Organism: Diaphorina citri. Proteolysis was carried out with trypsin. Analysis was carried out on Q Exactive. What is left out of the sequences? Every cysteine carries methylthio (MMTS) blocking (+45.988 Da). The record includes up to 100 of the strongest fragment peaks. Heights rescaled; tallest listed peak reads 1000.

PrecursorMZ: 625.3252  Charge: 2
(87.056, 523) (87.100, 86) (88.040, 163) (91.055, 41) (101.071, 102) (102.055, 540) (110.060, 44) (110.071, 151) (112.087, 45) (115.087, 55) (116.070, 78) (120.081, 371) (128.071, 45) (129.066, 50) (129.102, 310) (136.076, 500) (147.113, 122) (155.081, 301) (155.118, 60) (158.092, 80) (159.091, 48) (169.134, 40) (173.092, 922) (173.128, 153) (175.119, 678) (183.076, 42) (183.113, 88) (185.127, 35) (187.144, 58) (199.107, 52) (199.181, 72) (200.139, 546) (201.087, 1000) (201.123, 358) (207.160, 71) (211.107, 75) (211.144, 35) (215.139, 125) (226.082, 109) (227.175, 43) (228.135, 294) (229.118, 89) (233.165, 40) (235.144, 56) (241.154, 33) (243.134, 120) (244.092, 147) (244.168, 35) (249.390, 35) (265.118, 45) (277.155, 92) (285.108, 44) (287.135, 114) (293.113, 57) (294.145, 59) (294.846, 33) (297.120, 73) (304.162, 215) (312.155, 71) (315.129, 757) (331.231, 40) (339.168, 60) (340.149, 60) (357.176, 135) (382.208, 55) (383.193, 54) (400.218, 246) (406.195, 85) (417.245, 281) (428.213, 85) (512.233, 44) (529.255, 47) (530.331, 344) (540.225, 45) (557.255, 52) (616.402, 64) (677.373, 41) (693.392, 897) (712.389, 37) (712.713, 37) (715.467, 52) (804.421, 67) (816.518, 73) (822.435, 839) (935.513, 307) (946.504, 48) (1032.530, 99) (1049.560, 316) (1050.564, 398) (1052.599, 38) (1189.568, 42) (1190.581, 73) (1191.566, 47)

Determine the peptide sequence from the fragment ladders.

Since the precursor at m/z 625.3252 has charge 2+, its neutral mass is 1248.636 Da.

From a start of water plus a proton (19.018), the y ions read from the C-terminal end:
y1 175.119: +156.101 = R
y2 304.162: +129.043 = E
y3 417.245: +113.083 = L/I
y4 530.331: +113.086 = L/I
y5 693.392: +163.061 = Y
y6 822.435: +129.043 = E
y7 935.513: +113.078 = L/I
y8 1049.560: +114.047 = N
What is left from the last y ion to MH+: 200.08 = possibly A + E (order not shown)

b ions: N-terminus first, starting mass one proton (1.007):
b2 201.087: +200.080 = possibly A + E (order not shown)
b3 315.129: +114.042 = N
b4 428.213: +113.084 = L/I
b5 557.255: +129.042 = E

The steps fix <200.080>NLEYLLER, where a mass stands for residues that they leave open. I and L are not distinguished.

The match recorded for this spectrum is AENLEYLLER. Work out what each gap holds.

The gap of 200.080 is AE, calculated 200.080.
Calculated mass 1248.635 Da; observed 1248.636 Da.

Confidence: 0.99
Peak identities:
175.119 y1+
304.162 y2+
417.245 y3+
530.331 y4+
693.392 y5+
822.435 y6+
935.513 y7+
1049.560 y8+
201.087 b2+
315.129 b3+
428.213 b4+
557.255 b5+
158.092 y1-NH3+
400.218 y3-NH3+
804.421 y6-H2O+
1032.530 y8-NH3+
183.076 b2-H2O+
297.120 b3-H2O+
540.225 b5-NH3+
173.092 a2+
287.135 a3+
199.181 LL-CO internal
200.139 NL-CO internal
215.139 LE-CO internal
226.082 EN-H2O internal
227.175 LL internal
228.135 NL internal
243.134 LE internal
244.092 EN internal
265.118 EY-CO internal
277.155 YL internal
293.113 EY internal
339.168 ENL-H2O internal
357.176 ENL internal
406.195 LEY internal
87.056 imm. N
102.055 imm. E
112.087 imm. R-NH3
136.076 imm. Y
1050.564 y8+ isotope